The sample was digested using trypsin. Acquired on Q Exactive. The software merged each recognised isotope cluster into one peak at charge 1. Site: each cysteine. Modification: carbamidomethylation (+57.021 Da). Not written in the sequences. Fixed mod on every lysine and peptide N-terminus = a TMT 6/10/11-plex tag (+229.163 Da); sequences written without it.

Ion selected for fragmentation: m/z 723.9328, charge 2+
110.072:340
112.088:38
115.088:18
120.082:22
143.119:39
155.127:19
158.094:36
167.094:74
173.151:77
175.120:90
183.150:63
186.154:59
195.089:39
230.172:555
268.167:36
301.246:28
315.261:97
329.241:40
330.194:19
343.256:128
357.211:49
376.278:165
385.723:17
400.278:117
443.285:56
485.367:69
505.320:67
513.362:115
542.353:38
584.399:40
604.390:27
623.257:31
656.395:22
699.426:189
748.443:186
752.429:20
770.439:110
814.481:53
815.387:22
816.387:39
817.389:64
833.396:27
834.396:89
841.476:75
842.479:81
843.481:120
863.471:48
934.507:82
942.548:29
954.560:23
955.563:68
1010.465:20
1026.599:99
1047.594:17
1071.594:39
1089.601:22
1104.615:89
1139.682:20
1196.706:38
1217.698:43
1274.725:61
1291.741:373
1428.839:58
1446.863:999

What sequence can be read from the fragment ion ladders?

The precursor is at m/z 723.9328, its charge is 2+, and its neutral mass is 1445.851 Da.

y series, C-terminal end first, starting from the mass of water plus a proton (19.018):
y1 376.278: +357.260 = K(+229.16)
y2 505.320: +129.042 = E
y3 604.390: +99.070 = V
y5 748.443: +144.053 = possibly G + S
y6 863.471: +115.028 = D
y7 934.507: +71.036 = A
y8 1047.594: +113.087 = L/I
y9 1104.615: +57.021 = G
Gap between the last y ion and the whole peptide (MH+): 342.24 = L/I with the terminal +229.16

b ladder as read from the N-terminus, with a proton (1.007) as the base:
b1 343.256: +342.249 = L/I with the terminal +229.16
b2 400.278: +57.022 = G
b3 513.362: +113.084 = L/I
b4 584.399: +71.037 = A
b5 699.426: +115.027 = D
b7 843.481: +144.055 = possibly G + S
b8 942.548: +99.067 = V
b9 1071.594: +129.046 = E
Gap between the last b ion and the whole peptide (MH+, less water): 357.25 = K(+229.16)

Together the steps give LGLAD{144.055}VEK, with each open stretch written as its mass. L = Leu or Ile.

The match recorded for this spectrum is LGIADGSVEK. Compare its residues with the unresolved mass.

Gap 144.055 -> GS (144.053)
Peptide mass: 1445.850 Da (calculated).

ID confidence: 0.99
Peak labels: 230.172 = cleaved tag | 315.261 = a1 | 343.256 = b1 | 376.278 = y1 | 400.278 = b2 | 485.367 = a3 | 505.320 = y2 | 513.362 = b3 | 584.399 = b4 | 604.390 = y3 | 699.426 = b5 | 748.443 = y5 | 843.481 = b7 | 863.471 = y6 | 934.507 = y7 | 942.548 = b8 | 1047.594 = y8 | 1071.594 = b9 | 1104.615 = y9 | 1446.863 = precursor